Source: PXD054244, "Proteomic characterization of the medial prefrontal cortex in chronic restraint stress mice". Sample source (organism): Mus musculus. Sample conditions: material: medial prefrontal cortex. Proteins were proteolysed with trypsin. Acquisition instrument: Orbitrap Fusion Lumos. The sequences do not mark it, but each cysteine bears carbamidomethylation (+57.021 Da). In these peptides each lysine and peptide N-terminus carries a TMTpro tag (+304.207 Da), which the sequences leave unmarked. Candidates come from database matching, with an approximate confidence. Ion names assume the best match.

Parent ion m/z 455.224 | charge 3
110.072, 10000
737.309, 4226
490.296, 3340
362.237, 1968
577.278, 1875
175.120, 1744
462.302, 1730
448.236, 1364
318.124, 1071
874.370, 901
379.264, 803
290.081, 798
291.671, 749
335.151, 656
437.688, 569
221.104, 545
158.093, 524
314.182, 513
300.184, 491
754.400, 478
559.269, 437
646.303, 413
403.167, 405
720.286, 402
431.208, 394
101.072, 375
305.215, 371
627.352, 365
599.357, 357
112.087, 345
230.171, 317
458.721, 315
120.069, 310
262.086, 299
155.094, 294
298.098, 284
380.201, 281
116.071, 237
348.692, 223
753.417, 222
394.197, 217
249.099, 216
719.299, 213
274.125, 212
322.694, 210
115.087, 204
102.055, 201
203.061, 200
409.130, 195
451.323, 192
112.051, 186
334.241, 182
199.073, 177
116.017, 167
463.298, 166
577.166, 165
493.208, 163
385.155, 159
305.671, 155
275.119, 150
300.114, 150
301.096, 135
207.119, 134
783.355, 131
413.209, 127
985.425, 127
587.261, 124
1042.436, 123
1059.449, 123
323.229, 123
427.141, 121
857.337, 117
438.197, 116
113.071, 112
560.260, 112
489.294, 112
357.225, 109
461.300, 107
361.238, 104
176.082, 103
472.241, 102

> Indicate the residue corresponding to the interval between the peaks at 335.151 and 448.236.
They sit 113.085 apart, and that matches leucine or isoleucine (L/I) (residue mass 113.084).

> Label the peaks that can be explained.
110.072 = H immonium; 737.309 = y5; 490.296 = b2; 362.237 = b1; 577.278 = y4; 175.120 = y1; 462.302 = a2; 448.236 = y3; 318.124 = y2-NH3; 874.370 = y6; 290.081 = internal CE; 335.151 = y2; 437.688 = y6 2+; 158.093 = y1-NH3; 314.182 = b3 2+; 559.269 = y4-H2O; 403.167 = internal CEL; 720.286 = y5-NH3; 431.208 = y3-NH3; 101.072 = Q immonium; 305.215 = intact tag; 627.352 = b3; 599.357 = a3; 112.087 = R-NH3 immonium; 458.721 = b5 2+; 262.086 = internal CE-CO; 298.098 = internal HC; 394.197 = b4 2+; 719.299 = y5-H2O; 274.125 = internal LC; 102.055 = E immonium; 409.130 = internal HCE-H2O; 334.241 = a1; 493.208 = y7-NH3 2+; 385.155 = internal CEL-H2O; 305.671 = b3-NH3 2+; 427.141 = internal HCE; 857.337 = y6-NH3

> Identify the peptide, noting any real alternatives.
  GQHCELCR	99%

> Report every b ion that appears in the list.
b1, b2, b3, b4 and b5.

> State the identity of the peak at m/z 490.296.
m/z 490.296, ion b2, the first 2 residues (GQ), charge 1+.

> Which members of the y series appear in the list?
y1, y2, y3, y4, y5 and y6.

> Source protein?
Netrin-G1 (Ntng1, Q8R4G0), residues 393 to 400.